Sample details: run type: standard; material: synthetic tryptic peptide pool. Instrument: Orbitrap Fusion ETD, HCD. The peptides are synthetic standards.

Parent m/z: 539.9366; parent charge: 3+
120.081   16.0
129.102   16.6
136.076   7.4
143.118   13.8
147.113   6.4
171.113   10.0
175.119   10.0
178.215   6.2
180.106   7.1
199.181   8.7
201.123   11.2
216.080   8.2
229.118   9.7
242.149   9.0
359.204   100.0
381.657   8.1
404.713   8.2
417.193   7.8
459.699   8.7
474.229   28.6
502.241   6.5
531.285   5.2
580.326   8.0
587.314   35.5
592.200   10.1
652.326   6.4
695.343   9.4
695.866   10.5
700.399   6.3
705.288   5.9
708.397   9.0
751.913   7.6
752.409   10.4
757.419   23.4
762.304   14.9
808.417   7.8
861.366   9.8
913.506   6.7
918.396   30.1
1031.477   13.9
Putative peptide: C(+57.02)MYHLGVGLLDPSR, probability 0.99
Chemical formula: C70H112N20O20S2; Theoretical neutral mass: 1616.7803 Da; Precursor mass error: +4.7 ppm; Bond coverage: 9 of 13; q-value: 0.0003; Measured neutral mass: 1616.788 Da
Peak assignments: Y immonium = 136.076, internal LG-CO = 143.118, internal LG = 171.113, y1 = 175.119, y3²⁺ = 180.106, internal LD-CO = 201.123, internal LD = 229.118, y3 = 359.204, b6²⁺ = 381.657, b8²⁺ = 459.699, y4 = 474.229, y5 = 587.314, b4 = 592.200, y6 = 700.399, b5 = 705.288, y7 = 757.419, b6 = 762.304, b7 = 861.366, y9 = 913.506, b8 = 918.396, b9 = 1031.477